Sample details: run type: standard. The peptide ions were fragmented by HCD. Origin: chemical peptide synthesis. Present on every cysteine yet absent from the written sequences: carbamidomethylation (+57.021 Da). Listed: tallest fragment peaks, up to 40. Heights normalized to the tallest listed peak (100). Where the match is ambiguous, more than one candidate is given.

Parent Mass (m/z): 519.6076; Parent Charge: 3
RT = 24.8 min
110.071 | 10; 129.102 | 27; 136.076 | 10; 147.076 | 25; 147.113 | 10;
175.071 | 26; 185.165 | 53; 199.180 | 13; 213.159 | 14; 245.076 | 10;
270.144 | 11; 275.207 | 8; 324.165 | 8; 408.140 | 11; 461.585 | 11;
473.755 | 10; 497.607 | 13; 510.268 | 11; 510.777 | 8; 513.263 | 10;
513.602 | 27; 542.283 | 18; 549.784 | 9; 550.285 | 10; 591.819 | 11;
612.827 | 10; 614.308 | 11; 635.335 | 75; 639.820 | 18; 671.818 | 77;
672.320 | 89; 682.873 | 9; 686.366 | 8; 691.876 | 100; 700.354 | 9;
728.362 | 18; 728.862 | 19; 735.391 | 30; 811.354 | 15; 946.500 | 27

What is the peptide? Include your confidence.
1. SSLSVHPSNLMEKK (confidence 99%)

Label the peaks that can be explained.
691.876 -> y12++; 635.335 -> y11++; 735.391 -> y13++; 129.102 -> y1-H2O+; 513.602 -> prec-H2O+++; 946.500 -> y8+; 175.071 -> b2+; 147.076 -> a2+; 542.283 -> y9++; 461.585 -> y12+++; 270.144 -> b3-H2O+; 591.819 -> y10++; 473.755 -> y8++; 147.113 -> y1+; 110.071 -> H immonium; 682.873 -> y12-H2O++; 324.165 -> internal SVH; 275.207 -> y2+